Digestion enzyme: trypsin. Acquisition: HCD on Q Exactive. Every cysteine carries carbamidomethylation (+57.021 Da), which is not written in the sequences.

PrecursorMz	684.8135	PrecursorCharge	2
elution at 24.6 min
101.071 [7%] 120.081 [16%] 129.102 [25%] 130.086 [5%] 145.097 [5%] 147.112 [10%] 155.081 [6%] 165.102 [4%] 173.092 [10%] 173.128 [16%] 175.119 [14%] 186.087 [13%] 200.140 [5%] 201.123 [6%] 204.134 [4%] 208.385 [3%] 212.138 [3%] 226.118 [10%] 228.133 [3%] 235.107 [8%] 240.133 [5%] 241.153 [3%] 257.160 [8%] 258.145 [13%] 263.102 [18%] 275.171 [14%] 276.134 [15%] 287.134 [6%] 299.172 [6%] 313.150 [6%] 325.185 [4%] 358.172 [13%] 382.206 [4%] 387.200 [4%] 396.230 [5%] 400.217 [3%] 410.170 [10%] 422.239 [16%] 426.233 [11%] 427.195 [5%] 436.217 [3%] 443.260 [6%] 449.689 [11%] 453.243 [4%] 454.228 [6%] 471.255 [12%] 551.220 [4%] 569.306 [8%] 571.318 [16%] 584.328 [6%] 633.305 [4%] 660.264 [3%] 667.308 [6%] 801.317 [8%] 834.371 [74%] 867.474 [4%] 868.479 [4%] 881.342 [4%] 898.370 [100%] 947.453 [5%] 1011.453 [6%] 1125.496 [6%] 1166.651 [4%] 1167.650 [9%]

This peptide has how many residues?
Residue count: 12.

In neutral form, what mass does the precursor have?
Applying (m/z − 1.00728) × 2 yields 1367.612 Da.

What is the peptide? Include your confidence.
ATANLPSYNM(+15.99)DR
Certainty: confident, 99%

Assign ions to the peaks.
175.119 y1, 551.220 y4, 801.317 y6, 898.370 y7, 449.689 y7 2+, 1011.453 y8, 1125.496 y9, 173.092 b2, 358.172 b4, 471.255 b5, 834.371 y7-CH4SO, 881.342 y7-NH3, 947.453 y8-CH4SO, 155.081 b2-H2O, 226.118 b3-H2O, 453.243 b5-H2O, 454.228 b5-NH3, 145.097 a2, 443.260 a5, 287.134 int(TAN), 299.172 int(ANL), 325.185 int(NLP), 400.217 int(TANL)

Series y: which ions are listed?
y1, y4, y6, y7, y8 and y9.

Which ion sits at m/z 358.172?
m/z: 358.172 | Ion: b4 | Description: the first 4 residues (ATAN), charge 1+

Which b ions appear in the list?
b2, b4 and b5.

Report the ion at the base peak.
The ion y7 gives the peak at m/z 898.370; it corresponds to the last 7 residues (PSYNMDR), charge 1+.